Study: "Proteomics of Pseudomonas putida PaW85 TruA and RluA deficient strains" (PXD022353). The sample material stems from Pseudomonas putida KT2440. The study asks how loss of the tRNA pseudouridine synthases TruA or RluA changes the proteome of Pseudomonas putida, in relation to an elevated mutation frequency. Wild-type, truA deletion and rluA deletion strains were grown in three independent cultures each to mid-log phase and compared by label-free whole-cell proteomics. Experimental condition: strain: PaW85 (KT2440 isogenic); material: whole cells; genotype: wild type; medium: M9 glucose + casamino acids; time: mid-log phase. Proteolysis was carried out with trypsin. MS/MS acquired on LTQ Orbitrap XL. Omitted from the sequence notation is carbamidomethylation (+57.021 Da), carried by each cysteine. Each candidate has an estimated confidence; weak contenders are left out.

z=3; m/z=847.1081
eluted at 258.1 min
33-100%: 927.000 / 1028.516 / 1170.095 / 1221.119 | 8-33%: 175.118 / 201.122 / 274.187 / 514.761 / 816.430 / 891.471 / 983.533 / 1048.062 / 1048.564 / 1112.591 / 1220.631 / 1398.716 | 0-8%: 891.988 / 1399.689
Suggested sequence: VTDEELAELIREIPDWNIEVR (firm)
Modified residues: none; Molecular formula: C112H179N29O38; Explained intensity: 91%; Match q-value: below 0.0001; Protein match: Pterin-4-alpha-carbinolamine dehydratase (phhB, Q88EH2); Position in protein: 19-39; Species: Pseudomonas putida; Neutral mass: 2538.302 Da; Order taken from the database: E8-E12, P14-D15, W16-E19
Assignments:
  1028.516 y8
  1170.095 y19^2+
  927.000 y15^2+
  983.533 y16^2+
  1048.564 y17^2+ iso1
  816.430 y6
  1048.062 y17^2+
  201.122 b2
  1112.591 y18^2+
  1220.631 y20^2+
  175.118 y1
  891.471 y14^2+
  274.187 y2
  1398.716 b12
  514.761 y8^2+